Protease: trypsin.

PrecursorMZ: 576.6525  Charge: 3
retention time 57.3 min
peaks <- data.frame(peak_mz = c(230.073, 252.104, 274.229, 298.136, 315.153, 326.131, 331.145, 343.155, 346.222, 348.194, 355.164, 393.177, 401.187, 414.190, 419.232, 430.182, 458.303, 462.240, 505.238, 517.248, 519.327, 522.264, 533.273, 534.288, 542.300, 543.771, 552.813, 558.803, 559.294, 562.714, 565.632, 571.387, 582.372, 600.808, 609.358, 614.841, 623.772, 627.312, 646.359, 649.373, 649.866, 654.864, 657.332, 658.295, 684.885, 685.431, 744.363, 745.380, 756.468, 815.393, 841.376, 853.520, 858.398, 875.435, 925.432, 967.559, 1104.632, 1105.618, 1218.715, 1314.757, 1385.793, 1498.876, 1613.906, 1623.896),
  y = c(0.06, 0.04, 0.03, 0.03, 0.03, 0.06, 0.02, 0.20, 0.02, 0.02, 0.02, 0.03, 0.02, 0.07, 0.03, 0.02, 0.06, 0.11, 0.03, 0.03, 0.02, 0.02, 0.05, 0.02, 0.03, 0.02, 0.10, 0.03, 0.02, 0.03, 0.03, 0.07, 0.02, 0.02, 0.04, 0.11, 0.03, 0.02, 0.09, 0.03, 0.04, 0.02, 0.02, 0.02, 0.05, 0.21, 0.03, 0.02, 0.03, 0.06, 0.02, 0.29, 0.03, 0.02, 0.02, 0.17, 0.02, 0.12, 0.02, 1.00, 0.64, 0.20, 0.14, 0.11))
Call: NDLAPLHNPANLIGIR
Reliability: 0.75
Other possibilities: NDLAPLHNPANIIGIR (0.25)
These differ only by I and L, which have the same mass.
Precursor neutral mass: 1726.936 Da
Ions assigned (top candidate):
458.303	y4
571.387	y5
685.431	y6
756.468	y7
853.520	y8
967.559	y9
1104.632	y10
552.813	y10(2+)
609.358	y11(2+)
1314.757	y12
1385.793	y13
1498.876	y14
1613.906	y15
230.073	b2
343.155	b3
414.190	b4
875.435	b8
522.264	b10(2+)
649.373	y12-NH3(2+)
684.885	y13-NH3(2+)
326.131	b3-NH3
744.363	b7-NH3
858.398	b8-NH3
627.312	b12-NH3(2+)
462.240	internal-PLHN
559.294	internal-PLHNP